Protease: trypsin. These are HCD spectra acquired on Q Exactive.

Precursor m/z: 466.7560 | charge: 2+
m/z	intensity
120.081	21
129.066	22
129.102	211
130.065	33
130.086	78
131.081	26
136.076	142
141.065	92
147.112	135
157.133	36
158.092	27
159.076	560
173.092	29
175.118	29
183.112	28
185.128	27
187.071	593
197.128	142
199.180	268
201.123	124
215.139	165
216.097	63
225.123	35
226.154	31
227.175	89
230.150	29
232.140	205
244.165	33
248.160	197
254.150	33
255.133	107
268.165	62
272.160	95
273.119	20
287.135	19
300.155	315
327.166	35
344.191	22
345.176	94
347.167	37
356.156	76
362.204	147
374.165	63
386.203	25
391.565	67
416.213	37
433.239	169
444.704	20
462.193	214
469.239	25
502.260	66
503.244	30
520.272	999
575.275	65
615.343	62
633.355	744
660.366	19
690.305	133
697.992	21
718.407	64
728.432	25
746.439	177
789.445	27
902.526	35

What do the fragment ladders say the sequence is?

Precursor record: m/z 466.7560 | charge 2+ | neutral mass 931.497 Da.

y series, read from the C-terminus, starting from water plus a proton (19.018):
y1 147.112: +128.094 = K
y2 248.160: +101.048 = T
y3 362.204: +114.044 = N
y4 433.239: +71.035 = A
y5 520.272: +87.033 = S
y6 633.355: +113.083 = L/I
y7 746.439: +113.084 = L/I
Intact peptide (MH+) less the final y ion: 186.07 = possibly W, or A + D, or E + G (order not shown)

Start at 1.007 (a proton) and follow the b series from the N-terminus:
b? 187.071: +186.064 = possibly W, or A + D, or E + G (order not shown)
b? 300.155: +113.084 = L/I

From these steps alone: <186.064>LLSANTK. Mass does not tell L from I, so L stands for either.

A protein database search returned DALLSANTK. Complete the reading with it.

The gap of 186.064 is DA, calculated 186.064.
Peptide mass: 931.497 Da (calculated).

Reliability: 0.99
Annotation: 129.10 = y1-H2O | 130.09 = y1-NH3 | 147.11 = y1 | 157.13 = internal AL-CO | 159.08 = a2 | 183.11 = internal LS-H2O | 185.13 = internal AL | 187.07 = b2 | 199.18 = internal LL-CO | 201.12 = internal LS | 216.10 = internal NT | 227.18 = internal LL | 230.15 = y2-H2O | 248.16 = y2 | 272.16 = a3 | 273.12 = internal SAN | 287.14 = internal ANT | 300.16 = b3 | 344.19 = y3-H2O | 345.18 = y3-NH3 | 362.20 = y3 | 374.17 = internal SANT | 386.20 = internal LSAN | 416.21 = y4-NH3 | 433.24 = y4 | 502.26 = y5-H2O | 503.24 = y5-NH3 | 520.27 = y5 | 615.34 = y6-H2O | 633.36 = y6 | 728.43 = y7-H2O | 746.44 = y7
Another precursor seems to contribute: EIDIDDGR, charge 2, m/z 466.72; its peaks: 175.12 = y1 | 232.14 = y2 | 347.17 = y3 | 462.19 = y4 | 575.28 = y5 | 690.31 = y6